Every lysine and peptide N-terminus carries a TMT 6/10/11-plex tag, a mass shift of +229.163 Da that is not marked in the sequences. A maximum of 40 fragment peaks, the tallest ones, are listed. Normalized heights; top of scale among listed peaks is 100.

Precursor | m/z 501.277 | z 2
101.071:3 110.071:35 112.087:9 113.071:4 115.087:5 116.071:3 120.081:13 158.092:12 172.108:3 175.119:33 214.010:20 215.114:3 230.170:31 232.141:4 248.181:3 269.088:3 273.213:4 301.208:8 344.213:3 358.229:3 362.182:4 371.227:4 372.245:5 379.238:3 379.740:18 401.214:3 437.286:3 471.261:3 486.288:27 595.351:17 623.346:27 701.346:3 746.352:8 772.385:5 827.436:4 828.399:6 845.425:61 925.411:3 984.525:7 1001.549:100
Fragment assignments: {"110.071": "immonium H", "112.087": "immonium R-NH3", "120.081": "immonium F", "158.092": "y1-NH3", "175.119": "y1", "215.114": "y2-NH3", "230.170": "tag ion", "232.141": "y2", "273.213": "a1", "301.208": "b1", "362.182": "y3-NH3", "372.245": "b2", "486.288": "b3", "595.351": "a4", "623.346": "b4", "701.346": "y6", "827.436": "b6", "1001.549": "prec"}
ID: AANHFGR
Estimated confidence: 99%
Calculated mass: 1000.5406 Da
Share of listed intensity explained: 66%
Bonds covered: 6 of 6
Organism: Homo sapiens
Precursor neutral mass: 1000.539 Da

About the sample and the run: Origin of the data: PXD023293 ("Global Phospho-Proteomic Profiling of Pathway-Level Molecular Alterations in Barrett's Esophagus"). organism=Homo sapiens. Conditions of this sample: material: esophageal biopsy; multiplexed: Barrett's esophagus, paired adjacent normal and non-Barrett's control biopsies. Proteins were subjected to digestion with trypsin. Recorded on Q Exactive HF-X. Where isotope peaks gave a fragment's charge, it was converted to its singly charged m/z.